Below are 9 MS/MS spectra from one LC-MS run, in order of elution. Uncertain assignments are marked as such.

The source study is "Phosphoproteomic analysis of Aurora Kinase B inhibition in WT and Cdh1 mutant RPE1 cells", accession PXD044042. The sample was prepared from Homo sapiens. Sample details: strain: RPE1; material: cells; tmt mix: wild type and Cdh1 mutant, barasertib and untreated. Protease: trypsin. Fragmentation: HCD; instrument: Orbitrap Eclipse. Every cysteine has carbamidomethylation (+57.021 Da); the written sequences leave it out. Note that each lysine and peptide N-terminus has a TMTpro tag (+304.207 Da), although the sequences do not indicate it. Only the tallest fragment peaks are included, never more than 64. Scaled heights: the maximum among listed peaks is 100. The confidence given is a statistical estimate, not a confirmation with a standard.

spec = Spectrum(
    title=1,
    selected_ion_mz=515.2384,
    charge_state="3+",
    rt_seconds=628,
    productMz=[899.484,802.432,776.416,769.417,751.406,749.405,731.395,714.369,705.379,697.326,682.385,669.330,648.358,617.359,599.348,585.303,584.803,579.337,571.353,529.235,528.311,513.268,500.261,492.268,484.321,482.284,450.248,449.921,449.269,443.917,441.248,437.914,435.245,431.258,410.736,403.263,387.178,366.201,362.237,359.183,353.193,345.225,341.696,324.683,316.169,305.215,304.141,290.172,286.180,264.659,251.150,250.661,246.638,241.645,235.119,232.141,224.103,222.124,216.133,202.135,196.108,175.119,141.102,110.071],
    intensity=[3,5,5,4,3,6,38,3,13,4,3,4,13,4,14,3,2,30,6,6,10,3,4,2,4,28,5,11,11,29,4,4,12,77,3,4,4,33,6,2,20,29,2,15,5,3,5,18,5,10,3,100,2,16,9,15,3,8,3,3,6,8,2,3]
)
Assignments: 175.119 = y1, 232.141 = y2, 345.225 = y3, 482.284 = y4, 241.645 = y4(2+), 579.337 = y5, 290.172 = y5(2+), 362.237 = b1, 529.235 = b2, 697.326 = b4, 648.358 = y6-H3PO4, 324.683 = y6-H3PO4(2+), 749.405 = y7-H3PO4, 431.258 = b2-H3PO4, 528.311 = b3-H3PO4, 599.348 = b4-H3PO4, 669.330 = a4, 235.119 = int. PH, 251.150 = int. HL, 110.071 = immonium H, 305.215 = intact tag
Peptide: GS(ph)PATS(ph)PHLGR [99%]
Precursor mass error: +1.0 ppm

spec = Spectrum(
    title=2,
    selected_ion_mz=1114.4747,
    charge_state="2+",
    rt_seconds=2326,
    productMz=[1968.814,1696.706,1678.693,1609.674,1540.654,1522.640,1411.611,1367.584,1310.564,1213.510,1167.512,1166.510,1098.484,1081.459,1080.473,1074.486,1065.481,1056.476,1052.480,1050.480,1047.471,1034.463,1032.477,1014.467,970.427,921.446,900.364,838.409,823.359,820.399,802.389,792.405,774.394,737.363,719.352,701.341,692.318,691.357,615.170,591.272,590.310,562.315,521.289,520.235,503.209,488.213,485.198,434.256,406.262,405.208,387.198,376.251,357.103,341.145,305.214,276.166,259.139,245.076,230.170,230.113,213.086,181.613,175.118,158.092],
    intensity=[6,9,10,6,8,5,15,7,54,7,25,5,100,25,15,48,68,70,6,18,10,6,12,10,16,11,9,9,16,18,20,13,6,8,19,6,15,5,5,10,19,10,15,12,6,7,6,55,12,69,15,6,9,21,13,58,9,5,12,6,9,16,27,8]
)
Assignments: 175.118 = y1, 276.166 = y2, 405.208 = y3, 520.235 = y4, 591.272 = y5, 692.318 = y6, 823.359 = y7, 970.427 = y8, 1098.484 = y9, 1213.510 = y10, 1310.564 = y11, 1411.611 = y12, 1540.654 = y13, 434.256 = b1, 521.289 = b2, 158.092 = y1-NH3, 259.139 = y2-NH3, 387.198 = y3-H2O, 503.209 = y4-NH3, 1080.473 = y9-H2O, 1081.459 = y9-NH3, 1522.640 = y13-H2O, 1609.674 = y14-H3PO4, 1696.706 = y15-H3PO4, 590.310 = b3-H3PO4, 719.352 = b4-H3PO4, 820.399 = b5-H3PO4, 900.364 = b5-H2O, 1032.477 = b7-H3PO4, 406.262 = a1, 1065.481 = precursor-H3PO4(2+), 213.086 = int. PD, 245.076 = int. DE, 341.145 = int. PDQ, 488.213 = int. PDQF, 305.214 = intact tag
Peptide: ESS(ph)ETPDQFMTADETR [95%]
Precursor mass error: +1.6 ppm

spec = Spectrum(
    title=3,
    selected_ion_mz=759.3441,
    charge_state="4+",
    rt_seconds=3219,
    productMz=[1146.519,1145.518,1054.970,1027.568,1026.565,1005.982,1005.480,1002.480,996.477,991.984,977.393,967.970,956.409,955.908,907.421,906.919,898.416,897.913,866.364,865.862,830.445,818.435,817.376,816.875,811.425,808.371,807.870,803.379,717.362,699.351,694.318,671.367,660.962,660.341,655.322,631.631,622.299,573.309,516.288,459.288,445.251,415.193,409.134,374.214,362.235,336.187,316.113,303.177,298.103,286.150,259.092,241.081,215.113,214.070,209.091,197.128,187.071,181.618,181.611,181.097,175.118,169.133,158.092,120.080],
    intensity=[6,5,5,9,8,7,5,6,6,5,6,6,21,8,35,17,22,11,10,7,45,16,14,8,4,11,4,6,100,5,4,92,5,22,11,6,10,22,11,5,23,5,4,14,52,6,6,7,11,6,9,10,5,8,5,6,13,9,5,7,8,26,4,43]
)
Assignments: 175.118 = y1, 303.177 = y3, 374.214 = y4, 445.251 = y5, 516.288 = y6, 573.309 = y7, 660.341 = y8, 717.362 = y9, 830.445 = y10, 1026.565 = y12, 362.235 = b1, 459.288 = b2, 671.367 = b4, 818.435 = b5, 865.862 = b12(2+), 158.092 = y1-NH3, 215.113 = y2-NH3, 286.150 = y3-NH3, 699.351 = y9-H2O, 816.875 = b12-H3PO4(2+), 955.908 = b14-H3PO4(2+), 169.133 = int. PV-CO, 197.128 = int. PV, 241.081 = int. EE-H2O, 259.092 = int. EE, 415.193 = int. EER, 120.080 = immonium F, 817.376 = b12-H3PO4(2+)+i, 866.364 = b12(2+)+i, 1027.568 = y12+i
Peptide: GPPDFSS(ph)DEEREPT(ph)PVLGSGAAAAGR [50%]; or GPPDFS(ph)SDEEREPT(ph)PVLGSGAAAAGR [50%]

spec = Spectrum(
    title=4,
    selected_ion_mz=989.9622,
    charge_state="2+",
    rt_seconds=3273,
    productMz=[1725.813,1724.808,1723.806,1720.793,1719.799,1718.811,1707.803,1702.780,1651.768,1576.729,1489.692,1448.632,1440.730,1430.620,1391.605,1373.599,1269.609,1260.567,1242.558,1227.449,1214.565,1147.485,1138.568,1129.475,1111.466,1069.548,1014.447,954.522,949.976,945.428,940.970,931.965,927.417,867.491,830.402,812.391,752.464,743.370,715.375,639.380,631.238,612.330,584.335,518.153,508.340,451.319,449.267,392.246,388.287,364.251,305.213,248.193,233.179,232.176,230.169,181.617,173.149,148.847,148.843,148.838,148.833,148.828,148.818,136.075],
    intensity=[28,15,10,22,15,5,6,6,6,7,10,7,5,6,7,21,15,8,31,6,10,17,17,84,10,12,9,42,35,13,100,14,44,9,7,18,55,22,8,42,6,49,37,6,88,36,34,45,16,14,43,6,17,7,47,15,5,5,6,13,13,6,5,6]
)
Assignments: 451.319 = y1, 508.340 = y2, 639.380 = y3, 752.464 = y4, 867.491 = y5, 954.522 = y6, 1069.548 = y7, 392.246 = b1, 449.267 = b2, 612.330 = b3, 743.370 = b4, 1227.449 = b8, 1138.568 = y8-H3PO4, 1269.609 = y9-H3PO4, 1489.692 = y11-H3PO4, 812.391 = b5-H3PO4, 927.417 = b6-H3PO4, 1014.447 = b7-H3PO4, 1129.475 = b8-H3PO4, 1242.558 = b9-H3PO4, 1373.599 = b10-H3PO4, 1430.620 = b11-H3PO4, 364.251 = a1, 584.335 = a3, 715.375 = a4, 940.970 = precursor-H3PO4(2+), 136.075 = immonium Y, 305.213 = intact tag
Peptide: SGYMS(ph)DSDLMGK [80%]; or SGYMSDS(ph)DLMGK [15%]

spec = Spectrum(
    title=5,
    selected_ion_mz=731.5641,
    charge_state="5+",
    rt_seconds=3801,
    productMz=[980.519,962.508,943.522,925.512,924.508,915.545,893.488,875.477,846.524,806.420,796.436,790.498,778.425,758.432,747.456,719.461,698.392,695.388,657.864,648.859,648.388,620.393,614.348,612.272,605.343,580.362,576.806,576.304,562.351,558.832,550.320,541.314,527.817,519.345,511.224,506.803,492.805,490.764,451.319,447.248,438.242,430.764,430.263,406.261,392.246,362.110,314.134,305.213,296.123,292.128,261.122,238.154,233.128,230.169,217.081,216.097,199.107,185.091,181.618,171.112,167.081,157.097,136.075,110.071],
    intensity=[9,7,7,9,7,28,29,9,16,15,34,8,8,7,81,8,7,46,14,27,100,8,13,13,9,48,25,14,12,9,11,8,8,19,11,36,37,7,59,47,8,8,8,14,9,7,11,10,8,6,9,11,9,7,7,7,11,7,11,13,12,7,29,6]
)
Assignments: 451.319 = y1, 580.362 = y2, 695.388 = y3, 796.436 = y4, 893.488 = y5, 447.248 = y5(2+), 980.519 = y6, 490.764 = y6(2+), 406.261 = b1, 519.345 = b2, 648.388 = b3, 747.456 = b4, 846.524 = b5, 562.351 = y2-H2O, 778.425 = y4-H2O, 875.477 = y5-H2O, 438.242 = y5-H2O(2+), 962.508 = y6-H2O, 915.545 = b6-H3PO4, 620.393 = a3, 719.461 = a4, 157.097 = int. PS-CO, 167.081 = int. PS-H2O, 171.112 = int. TP-CO, 185.091 = int. PS, 199.107 = int. TP, 216.097 = int. SQ, 217.081 = int. TD, 233.128 = int. PY-CO, 261.122 = int. PY, 292.128 = int. YQ, 296.123 = int. PTD-H2O, 314.134 = int. PTD, 110.071 = immonium H, 136.075 = immonium Y, 305.213 = intact tag
Peptide: TLEVVS(ph)PSQSVTGSAGHTPYYQSPTDEK [85%]
Precursor mass error: +1.3 ppm

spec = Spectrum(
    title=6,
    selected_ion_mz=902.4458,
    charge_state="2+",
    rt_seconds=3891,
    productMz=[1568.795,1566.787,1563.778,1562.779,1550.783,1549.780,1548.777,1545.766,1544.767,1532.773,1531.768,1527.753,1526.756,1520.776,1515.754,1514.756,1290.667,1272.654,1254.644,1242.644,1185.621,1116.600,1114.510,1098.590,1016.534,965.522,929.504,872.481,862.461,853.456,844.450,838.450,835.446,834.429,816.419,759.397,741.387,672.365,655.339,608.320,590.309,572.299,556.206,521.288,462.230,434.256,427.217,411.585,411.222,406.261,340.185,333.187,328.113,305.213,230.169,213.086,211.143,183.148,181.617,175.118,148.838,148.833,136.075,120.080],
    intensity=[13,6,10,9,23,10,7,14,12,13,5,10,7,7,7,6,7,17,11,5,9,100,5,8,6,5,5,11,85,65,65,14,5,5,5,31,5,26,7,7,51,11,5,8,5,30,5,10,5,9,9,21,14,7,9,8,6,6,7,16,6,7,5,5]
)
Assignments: 175.118 = y1, 333.187 = y3, 462.230 = y4, 672.365 = y6, 759.397 = y7, 872.481 = y8, 1116.600 = y10, 434.256 = b1, 521.288 = b2, 655.339 = y6-NH3, 741.387 = y7-H2O, 1098.590 = y10-H2O, 1185.621 = y11-H3PO4, 1272.654 = y12-H3PO4, 590.309 = b3-H3PO4, 834.429 = b5-H3PO4, 1114.510 = b7-H2O, 406.261 = a1, 853.456 = precursor-H3PO4(2+), 183.148 = int. PL-CO, 211.143 = int. PL, 340.185 = int. PLE, 411.222 = int. PLEA, 427.217 = int. SPLE, 120.080 = immonium F, 305.213 = intact tag
Peptide: ESS(ph)PFLSPLEASR [99%]
Precursor mass error: -0.3 ppm

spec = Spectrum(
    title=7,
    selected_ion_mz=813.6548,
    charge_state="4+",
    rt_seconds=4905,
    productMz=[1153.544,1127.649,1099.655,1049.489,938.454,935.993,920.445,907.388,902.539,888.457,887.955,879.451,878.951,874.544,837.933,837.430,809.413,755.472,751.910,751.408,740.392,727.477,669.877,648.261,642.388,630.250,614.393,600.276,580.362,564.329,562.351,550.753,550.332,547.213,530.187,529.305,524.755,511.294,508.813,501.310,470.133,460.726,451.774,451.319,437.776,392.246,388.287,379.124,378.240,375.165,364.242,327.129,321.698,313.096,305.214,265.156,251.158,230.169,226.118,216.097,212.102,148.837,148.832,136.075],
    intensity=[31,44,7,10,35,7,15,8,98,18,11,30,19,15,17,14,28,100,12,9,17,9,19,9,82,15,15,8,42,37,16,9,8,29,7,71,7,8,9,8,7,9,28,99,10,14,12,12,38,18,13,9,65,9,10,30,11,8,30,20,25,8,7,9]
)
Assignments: 451.319 = y1, 580.362 = y2, 740.392 = y3, 907.388 = y4, 392.246 = b1, 529.305 = b2, 265.156 = b2(2+), 642.388 = b3, 321.698 = b3(2+), 755.472 = b4, 378.240 = b4(2+), 902.539 = b5, 451.774 = b5(2+), 1127.649 = b7, 564.329 = b7(2+), 669.877 = b9(2+), 751.408 = b10(2+), 837.430 = b12(2+), 887.955 = b13(2+), 562.351 = y2-H2O, 938.454 = y5-H3PO4, 1153.544 = y7-H3PO4, 511.294 = b2-H2O, 878.951 = b13-H2O(2+), 935.993 = b14-NH3(2+), 501.310 = a2, 614.393 = a3, 727.477 = a4, 874.544 = a5, 1099.655 = a7, 212.102 = int. PN, 216.097 = int. SQ, 226.118 = int. PQ, 375.165 = int. PNY, 547.213 = int. PNYGD, 600.276 = int. PQPNY, 648.261 = int. PNYGDT, 136.075 = immonium Y, 305.214 = intact tag, 751.910 = b10(2+)+i, 837.933 = b12(2+)+i, 879.451 = b13-H2O(2+)+i, 888.457 = b13(2+)+i
Peptide: SHLIFPQPNYGDTLISQES(ph)CEK [99%]
Precursor mass error: +1.1 ppm

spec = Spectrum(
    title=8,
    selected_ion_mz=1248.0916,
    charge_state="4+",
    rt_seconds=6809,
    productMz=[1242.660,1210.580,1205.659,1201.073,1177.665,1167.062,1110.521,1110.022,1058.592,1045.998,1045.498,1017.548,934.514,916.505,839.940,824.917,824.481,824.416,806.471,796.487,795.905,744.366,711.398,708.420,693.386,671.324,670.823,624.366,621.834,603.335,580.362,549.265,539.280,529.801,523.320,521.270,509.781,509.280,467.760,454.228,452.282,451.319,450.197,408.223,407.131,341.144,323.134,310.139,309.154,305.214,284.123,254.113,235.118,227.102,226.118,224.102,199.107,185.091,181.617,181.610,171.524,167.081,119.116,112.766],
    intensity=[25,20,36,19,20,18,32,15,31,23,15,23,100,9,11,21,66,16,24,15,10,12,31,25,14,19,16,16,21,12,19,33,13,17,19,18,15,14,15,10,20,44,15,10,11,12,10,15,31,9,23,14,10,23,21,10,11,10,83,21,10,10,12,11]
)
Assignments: 451.319 = y1, 580.362 = y2, 708.420 = y3, 934.514 = y5, 467.760 = y5(2+), 670.823 = y8(2+), 452.282 = b1, 523.320 = b2, 624.366 = b3, 711.398 = b4, 824.481 = b5, 1058.592 = b7, 529.801 = b7(2+), 1205.659 = b8, 603.335 = b8(2+), 795.905 = b12(2+), 824.416 = b13(2+), 1045.498 = b17(2+), 1110.022 = b18(2+), 916.505 = y5-H2O, 1017.548 = y6-H3PO4, 509.280 = y6-H3PO4(2+), 549.265 = y6-H2O(2+), 1242.660 = y8-H3PO4, 621.834 = y8-H3PO4(2+), 693.386 = b4-H2O, 806.471 = b5-H2O, 1201.073 = b20-H3PO4(2+), 796.487 = a5, 1177.665 = a8, 167.081 = int. PS-H2O, 185.091 = int. PS, 199.107 = int. PT, 226.118 = int. PQ, 227.102 = int. PE, 235.118 = int. PH, 284.123 = int. PEG, 407.131 = int. PQT(ph), 305.214 = intact tag, 509.781 = y6-H3PO4(2+)+i, 671.324 = y8(2+)+i, 824.917 = b13(2+)+i, 1045.998 = b17(2+)+i, 1110.521 = b18(2+)+i
Peptide: FATSLPHFPGCAGPTEDELS(ph)LPEGPSVPSSSLPQT(ph)PEQEK [30%]; or FATSLPHFPGCAGPTEDELSLPEGPSVPS(ph)SSLPQT(ph)PEQEK [15%]; or FATSLPHFPGCAGPTEDELSLPEGPSVPSS(ph)SLPQT(ph)PEQEK [15%]; or FATSLPHFPGCAGPTEDELSLPEGPS(ph)VPSSSLPQT(ph)PEQEK [15%]

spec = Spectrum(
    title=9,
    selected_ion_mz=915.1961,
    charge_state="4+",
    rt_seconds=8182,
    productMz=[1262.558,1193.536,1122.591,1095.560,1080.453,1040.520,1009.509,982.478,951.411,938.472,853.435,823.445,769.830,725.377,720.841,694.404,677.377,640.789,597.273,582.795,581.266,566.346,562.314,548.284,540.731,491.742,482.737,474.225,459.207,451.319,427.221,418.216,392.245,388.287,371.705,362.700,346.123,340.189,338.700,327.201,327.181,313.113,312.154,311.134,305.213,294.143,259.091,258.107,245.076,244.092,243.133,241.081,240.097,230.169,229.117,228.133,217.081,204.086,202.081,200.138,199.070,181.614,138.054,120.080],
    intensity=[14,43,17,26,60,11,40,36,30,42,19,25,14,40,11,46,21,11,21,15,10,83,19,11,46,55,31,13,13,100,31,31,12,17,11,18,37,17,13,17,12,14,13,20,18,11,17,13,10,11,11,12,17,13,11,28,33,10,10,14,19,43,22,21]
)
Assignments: 451.319 = y1, 566.346 = y2, 694.404 = y3, 823.445 = y4, 938.472 = y5, 1009.509 = y6, 1122.591 = y7, 392.245 = b1, 951.411 = b5, 1080.453 = b6, 1193.536 = b7, 677.377 = y3-NH3, 338.700 = y3-H2O(2+), 562.314 = b3-H3PO4, 725.377 = b4-H3PO4, 853.435 = b5-H3PO4, 982.478 = b6-H3PO4, 1095.560 = b7-H3PO4, 1262.558 = b8-H2O, 199.070 = int. SE-H2O, 200.138 = int. VQ-CO, 202.081 = int. NS, 217.081 = int. SE, 228.133 = int. VQ, 229.117 = int. VE, 240.097 = int. QE-H2O, 241.081 = int. EE-H2O, 243.133 = int. EL, 244.092 = int. EN, 245.076 = int. DE, 258.107 = int. QE, 259.091 = int. EE, 327.201 = int. VQV, 346.123 = int. SEE, 459.207 = int. ELSE, 305.213 = intact tag
Peptide: STS(ph)YQELSEELVQVVENSELADEQDK [70%]; or ST(ph)SYQELSEELVQVVENSELADEQDK [30%]